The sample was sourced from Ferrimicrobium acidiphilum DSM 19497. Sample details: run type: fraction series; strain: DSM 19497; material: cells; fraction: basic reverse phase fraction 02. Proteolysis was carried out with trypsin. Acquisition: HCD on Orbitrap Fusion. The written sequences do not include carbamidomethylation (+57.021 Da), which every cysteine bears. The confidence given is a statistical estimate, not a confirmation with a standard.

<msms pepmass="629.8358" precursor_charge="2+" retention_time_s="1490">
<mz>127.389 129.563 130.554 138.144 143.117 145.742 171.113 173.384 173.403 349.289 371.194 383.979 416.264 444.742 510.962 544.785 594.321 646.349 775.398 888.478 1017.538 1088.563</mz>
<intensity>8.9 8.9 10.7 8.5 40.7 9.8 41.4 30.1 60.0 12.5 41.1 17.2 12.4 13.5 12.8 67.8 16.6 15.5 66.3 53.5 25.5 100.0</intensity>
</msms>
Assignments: 646.349 [y5], 775.398 [y6], 888.478 [y7], 444.742 [y7 2+], 1017.538 [y8], 1088.563 [y9], 544.785 [y9 2+], 594.321 [y10 2+], 171.113 [b2], 371.194 [b4], 143.117 [a2]
Candidate: AVAEIEEVKN[Deamidated]R (prob. 85%)
Modified residues: deamidation on N10; Elemental formula: C53H91N15O20; Calculated monoisotopic mass: 1257.6565 Da; Error: +0.4 ppm; Matched intensity: 72%; Cleavages seen: 6 of 10; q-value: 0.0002; From protein: DNA topoisomerase (ATP-hydrolyzing) (gyrA, A0A0D8FTI6); Precursor neutral mass: 1257.657 Da